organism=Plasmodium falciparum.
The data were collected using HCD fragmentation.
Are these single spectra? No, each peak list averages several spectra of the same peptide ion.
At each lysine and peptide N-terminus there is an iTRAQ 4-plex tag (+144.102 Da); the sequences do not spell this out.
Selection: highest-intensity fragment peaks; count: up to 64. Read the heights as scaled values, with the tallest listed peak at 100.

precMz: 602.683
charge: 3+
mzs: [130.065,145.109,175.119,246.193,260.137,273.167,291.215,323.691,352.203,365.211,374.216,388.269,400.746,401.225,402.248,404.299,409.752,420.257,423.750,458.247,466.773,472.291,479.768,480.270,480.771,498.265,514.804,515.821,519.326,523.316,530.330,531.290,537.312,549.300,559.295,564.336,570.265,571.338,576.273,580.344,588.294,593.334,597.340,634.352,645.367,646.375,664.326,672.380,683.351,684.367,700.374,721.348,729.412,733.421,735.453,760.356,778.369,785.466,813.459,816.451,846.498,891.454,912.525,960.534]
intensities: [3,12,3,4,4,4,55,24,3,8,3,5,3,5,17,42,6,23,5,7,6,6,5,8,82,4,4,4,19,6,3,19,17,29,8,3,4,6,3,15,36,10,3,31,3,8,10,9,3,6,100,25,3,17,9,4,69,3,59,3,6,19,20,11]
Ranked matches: {"NKDTVNIVDDLK": 0.99}
Mods: only the fixed ones; Calculated mass: 1805.0260 Da; Backbone bonds with an ion: 9 of 11; Protein match: Dihydroorotate dehydrogenase (quinone), mitochondrial (PFF0160c, Q08210); Protein positions: 315-326; Species: Plasmodium falciparum; Order not fixed by the main ion series: N1-D3
Interpreted peaks: 145.11 [intact tag] | 291.22 [y1] | 323.69 [b3^2] | 365.21 [b4-18^2] | 374.22 [b4^2] | 404.30 [y2] | 423.75 [b5^2] | 480.77 [b6^2] | 519.33 [y3] | 537.31 [b7^2] | 634.35 [y4] | 646.38 [b3] | 729.41 [b4-18] | 733.42 [y5] | 846.50 [b5] | 960.53 [b6]